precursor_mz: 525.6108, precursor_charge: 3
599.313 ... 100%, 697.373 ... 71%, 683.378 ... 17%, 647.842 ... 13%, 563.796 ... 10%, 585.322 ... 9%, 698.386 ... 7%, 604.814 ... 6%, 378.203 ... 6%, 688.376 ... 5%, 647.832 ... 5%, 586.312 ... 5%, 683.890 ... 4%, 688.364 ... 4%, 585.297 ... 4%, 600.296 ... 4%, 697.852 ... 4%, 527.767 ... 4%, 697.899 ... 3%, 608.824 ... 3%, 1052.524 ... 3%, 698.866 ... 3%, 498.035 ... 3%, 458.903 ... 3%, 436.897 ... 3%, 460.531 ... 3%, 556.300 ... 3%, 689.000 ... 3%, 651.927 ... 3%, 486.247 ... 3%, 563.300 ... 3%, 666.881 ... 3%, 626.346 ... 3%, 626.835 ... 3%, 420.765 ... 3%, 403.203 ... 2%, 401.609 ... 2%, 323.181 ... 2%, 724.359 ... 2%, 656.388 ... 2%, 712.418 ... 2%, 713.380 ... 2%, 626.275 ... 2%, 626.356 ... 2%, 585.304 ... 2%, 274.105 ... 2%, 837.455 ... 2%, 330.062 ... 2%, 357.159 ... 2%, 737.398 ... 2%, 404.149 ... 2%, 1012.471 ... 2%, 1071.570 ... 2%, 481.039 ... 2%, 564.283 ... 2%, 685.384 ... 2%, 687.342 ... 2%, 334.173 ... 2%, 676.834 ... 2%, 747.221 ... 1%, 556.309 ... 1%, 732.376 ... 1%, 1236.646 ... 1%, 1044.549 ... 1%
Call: KGHYAERVGAGAPVY
Conf.: 0.90
Modifications: none
Molecular formula: C71H107N21O20
Monoisotopic mass: 1573.8001 Da
Precursor error: +6.6 ppm
Matched intensity: 54%
Backbone bonds with an ion: 6 of 14
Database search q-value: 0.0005
Assigned peaks: 599.313 b12(2+); 697.373 b14(2+); 563.796 b11(2+); 378.203 y3; 647.832 b13(2+); 688.364 b14-H2O(2+); 1052.524 b10-NH3; 486.247 b4; 323.181 b3; 1071.570 y11-H2O

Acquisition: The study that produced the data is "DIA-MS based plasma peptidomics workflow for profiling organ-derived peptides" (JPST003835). Sampled organism(s): Mus musculus. Experimental condition: material: liver; extract: endogenous peptide extract. These peptides were analyzed without prior protease digestion. The peptides were measured on timsTOF HT.